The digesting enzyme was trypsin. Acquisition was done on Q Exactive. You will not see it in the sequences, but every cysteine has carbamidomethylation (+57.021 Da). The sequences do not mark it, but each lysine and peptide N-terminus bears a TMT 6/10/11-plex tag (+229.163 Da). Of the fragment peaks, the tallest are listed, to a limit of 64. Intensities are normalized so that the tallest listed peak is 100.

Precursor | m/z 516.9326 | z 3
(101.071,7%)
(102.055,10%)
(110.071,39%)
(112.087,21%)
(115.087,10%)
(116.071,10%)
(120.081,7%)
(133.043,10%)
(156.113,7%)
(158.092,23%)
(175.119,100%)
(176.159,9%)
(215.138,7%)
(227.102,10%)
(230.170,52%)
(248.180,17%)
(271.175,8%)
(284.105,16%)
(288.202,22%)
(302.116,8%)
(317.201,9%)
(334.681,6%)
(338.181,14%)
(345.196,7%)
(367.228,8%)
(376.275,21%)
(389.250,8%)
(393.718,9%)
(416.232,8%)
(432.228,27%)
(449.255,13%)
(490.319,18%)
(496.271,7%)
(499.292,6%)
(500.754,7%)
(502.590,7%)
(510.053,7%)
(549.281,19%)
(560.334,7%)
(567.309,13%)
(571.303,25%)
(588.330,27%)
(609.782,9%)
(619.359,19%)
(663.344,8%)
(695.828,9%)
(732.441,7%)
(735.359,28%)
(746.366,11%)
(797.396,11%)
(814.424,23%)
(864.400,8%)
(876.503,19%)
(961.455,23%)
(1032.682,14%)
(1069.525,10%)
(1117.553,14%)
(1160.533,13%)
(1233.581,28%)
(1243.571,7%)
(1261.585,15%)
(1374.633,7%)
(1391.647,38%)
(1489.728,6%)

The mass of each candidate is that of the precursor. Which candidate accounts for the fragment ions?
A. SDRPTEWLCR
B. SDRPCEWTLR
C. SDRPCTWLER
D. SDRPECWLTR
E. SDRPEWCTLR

E - SDRPEWCTLR.

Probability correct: 99%
Explained peaks: y1 = 175.119; whole tag = 230.170; a8 = 1233.581; y5 = 735.359; b2 = 432.228; b3 = 588.330; b3-17 = 571.303; b5 = 814.424; y1-17 = 158.092; y7 = 961.455; y2 = 288.202; imm. R-17 = 112.087; y4 = 549.281; b8 = 1261.585; y8 = 1117.553; b7 = 1160.533; b5-17 = 797.396; int(PE) = 227.102; imm. C(cam) = 133.043; imm. E = 102.055; b1 = 317.201; y2-17 = 271.175; y3 = 389.250; y6 = 864.400; int(TL) = 215.138; a3 = 560.334; b8-18 = 1243.571; b6^2 = 500.754; b4-17^2 = 334.681